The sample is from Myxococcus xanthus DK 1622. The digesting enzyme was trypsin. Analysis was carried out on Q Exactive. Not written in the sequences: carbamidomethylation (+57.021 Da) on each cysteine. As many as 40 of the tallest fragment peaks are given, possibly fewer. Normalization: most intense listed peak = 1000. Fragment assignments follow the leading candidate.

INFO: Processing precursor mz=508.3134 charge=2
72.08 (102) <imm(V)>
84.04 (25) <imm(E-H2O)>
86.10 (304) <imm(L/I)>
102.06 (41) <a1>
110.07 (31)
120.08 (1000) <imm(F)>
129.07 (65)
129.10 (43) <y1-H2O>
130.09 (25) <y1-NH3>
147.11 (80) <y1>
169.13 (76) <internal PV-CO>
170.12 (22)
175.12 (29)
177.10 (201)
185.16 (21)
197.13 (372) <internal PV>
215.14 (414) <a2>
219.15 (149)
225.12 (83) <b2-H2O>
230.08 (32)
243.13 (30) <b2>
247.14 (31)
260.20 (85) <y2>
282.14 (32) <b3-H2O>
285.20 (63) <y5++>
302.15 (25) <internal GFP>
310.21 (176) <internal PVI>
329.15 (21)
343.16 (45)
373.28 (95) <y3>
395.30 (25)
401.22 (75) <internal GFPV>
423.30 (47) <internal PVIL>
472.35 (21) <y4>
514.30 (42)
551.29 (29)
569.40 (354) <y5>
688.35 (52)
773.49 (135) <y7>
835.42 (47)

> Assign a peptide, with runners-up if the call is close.
1. EIGFPVILK (99%)